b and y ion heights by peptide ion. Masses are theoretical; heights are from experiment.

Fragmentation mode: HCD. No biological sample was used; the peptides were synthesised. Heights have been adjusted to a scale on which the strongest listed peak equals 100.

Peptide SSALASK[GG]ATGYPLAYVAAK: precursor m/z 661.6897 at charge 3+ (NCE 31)
147.113 5 y1
175.071 13 b2
218.150 5 y2
246.108 25 b3
289.187 14 y3
359.193 12 b4
388.255 9 y4
416.750 64 y8++
430.230 8 b5
466.246 2 b9++
498.282 4 y9++
551.319 14 y5
622.356 31 y6
733.904 5 y13++
735.440 20 y7
777.420 9 y14++
812.938 7 y15++
830.437 3 b8
832.493 100 y8
869.480 4 y16++
931.484 3 b9
988.506 8 b10
995.556 7 y9
1052.578 14 y10
1151.569 6 b11
1153.625 15 y11
1224.662 13 y12

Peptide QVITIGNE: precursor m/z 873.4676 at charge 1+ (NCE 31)
228.134 100 b2
262.103 29 y2
319.125 36 y3
341.218 66 b3
432.209 27 y4
442.266 88 b4
533.257 34 y5

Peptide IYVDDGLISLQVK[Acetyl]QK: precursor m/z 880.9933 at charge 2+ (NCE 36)
147.113 21 y1
275.171 17 y2
277.155 100 b2
445.277 83 y3
544.345 46 y4
672.404 28 y5
785.488 21 y6
872.520 71 y7
985.604 38 y8
1098.688 6 y9
1155.710 19 y10
1385.763 14 y12
1484.832 4 y13

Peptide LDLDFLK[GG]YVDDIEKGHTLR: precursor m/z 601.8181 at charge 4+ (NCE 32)
175.119 7 y1
229.118 46 b2
263.658 1 y4++
288.203 2 y2
292.169 2 y5++
342.202 5 b3
356.217 11 y6++
389.251 7 y3
420.738 6 y7++
428.230 2 y11+++
457.229 10 b4
477.280 18 y8++
482.584 2 y12+++
526.310 9 y4
534.793 25 y9++
563.297 14 y13+++
583.331 38 y5
592.307 73 y10++
600.992 14 y14+++
604.298 15 b5
641.841 57 y11++
650.014 20 y15+++
688.357 19 y16+++
711.426 23 y6
717.382 7 b6
723.373 100 y12++
726.051 11 y17+++
764.394 11 y18+++
840.469 21 y7
844.442 54 y13++
900.984 21 y14++
953.553 4 y8
959.520 6 b7
974.518 11 y15++
1032.031 11 y16++
1068.580 5 y9
1122.583 3 b8
1183.607 9 y10
1282.675 4 y11
1445.738 2 y12

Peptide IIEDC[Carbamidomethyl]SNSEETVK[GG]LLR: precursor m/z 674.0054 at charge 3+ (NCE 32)
175.119 60 y1
227.175 56 b2
288.203 42 y2
356.218 13 b3
371.750 8 y5++
401.287 58 y3
422.274 4 y6++
471.245 6 b4
643.425 100 y4
651.854 6 y10++
695.370 7 y11++
742.493 48 y5
775.386 12 y12++
832.899 8 y13++
843.541 68 y6
897.420 14 y14++
972.584 76 y7
1101.626 41 y8
1188.658 52 y9
1302.701 31 y10
1389.733 25 y11

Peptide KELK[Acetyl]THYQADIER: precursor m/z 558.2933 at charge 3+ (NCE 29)
175.119 13 y1
258.145 4 b2
304.162 3 y2
371.229 3 b3
390.224 14 b6++
417.246 18 y3
447.719 6 y7++
471.756 7 b7++
516.249 12 y8++
532.273 9 y4
535.785 13 b8++
541.334 2 b4
566.773 15 y9++
571.304 4 b9++
603.310 33 y5
628.817 17 b10++
642.382 3 b5
651.826 28 y10++
685.359 4 b11++
708.367 86 y11++
731.368 31 y6
749.880 4 b12++
772.889 100 y12++
779.441 14 b6
894.432 28 y7
942.504 3 b7
1031.490 9 y8
1132.538 9 y9

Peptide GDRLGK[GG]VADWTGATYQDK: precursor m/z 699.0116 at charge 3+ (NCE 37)
147.113 38 y1
262.140 42 y2
329.157 28 b3
371.204 10 b6++
390.198 34 y3
442.241 14 b4
456.257 5 b8++
499.262 36 b5
553.262 64 y4
654.309 42 y5
657.333 5 b11++
725.346 27 y6
741.400 50 b6
782.368 100 y7
840.469 20 b7
911.506 25 b8
1026.533 91 b9
1069.495 18 y9
1184.522 17 y10
1255.559 6 y11

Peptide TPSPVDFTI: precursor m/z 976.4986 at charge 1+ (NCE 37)
132.102 3 y1
199.108 100 b2
233.150 26 y2
286.140 57 b3
383.193 28 b4
482.261 15 b5
597.288 35 b6
691.366 12 y6